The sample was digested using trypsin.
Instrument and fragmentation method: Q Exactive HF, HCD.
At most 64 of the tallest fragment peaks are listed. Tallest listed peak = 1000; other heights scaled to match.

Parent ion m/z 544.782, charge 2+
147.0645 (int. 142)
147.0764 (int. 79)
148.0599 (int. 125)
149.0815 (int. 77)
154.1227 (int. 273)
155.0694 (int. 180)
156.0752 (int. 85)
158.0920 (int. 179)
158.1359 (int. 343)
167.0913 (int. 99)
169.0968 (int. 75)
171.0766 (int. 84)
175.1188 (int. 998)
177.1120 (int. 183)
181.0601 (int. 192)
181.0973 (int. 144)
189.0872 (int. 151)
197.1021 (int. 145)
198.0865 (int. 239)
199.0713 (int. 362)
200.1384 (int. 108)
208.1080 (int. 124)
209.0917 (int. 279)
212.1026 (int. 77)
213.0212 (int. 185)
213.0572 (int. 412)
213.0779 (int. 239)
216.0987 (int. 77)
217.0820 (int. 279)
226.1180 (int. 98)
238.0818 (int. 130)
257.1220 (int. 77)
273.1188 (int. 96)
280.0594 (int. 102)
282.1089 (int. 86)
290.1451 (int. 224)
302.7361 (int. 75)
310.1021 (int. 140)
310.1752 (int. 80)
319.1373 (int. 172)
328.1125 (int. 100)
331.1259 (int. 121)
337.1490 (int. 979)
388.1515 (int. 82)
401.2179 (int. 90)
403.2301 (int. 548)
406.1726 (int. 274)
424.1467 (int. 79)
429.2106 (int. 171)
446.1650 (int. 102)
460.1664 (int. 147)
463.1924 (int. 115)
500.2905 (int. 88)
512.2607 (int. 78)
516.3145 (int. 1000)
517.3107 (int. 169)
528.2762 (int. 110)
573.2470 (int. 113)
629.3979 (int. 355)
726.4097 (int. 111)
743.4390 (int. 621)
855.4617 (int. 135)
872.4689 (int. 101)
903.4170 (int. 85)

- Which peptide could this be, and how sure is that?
  [Acetyl]-SSENILLDR - 99%

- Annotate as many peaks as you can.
  175.1188  y1
290.1451  y2
403.2301  y3
516.3145  y4
629.3979  y5
743.4390  y6
217.0820  b2
460.1664  b4
573.2470  b5
158.0920  y1-17
273.1188  y2-17
726.4097  y6-17
855.4617  y7-17
199.0713  b2-18
328.1125  b3-18
189.0872  a2
331.1259  internal SEN

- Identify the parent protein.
  Beta-amylase (CHLRE_01g044100v5, A0A2K3E7L7), residues 2 to 10.

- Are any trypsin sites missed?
  None were missed.

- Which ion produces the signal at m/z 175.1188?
  Ion: y1. m/z: 175.1188. Corresponds to the last residue (R), charge 1+.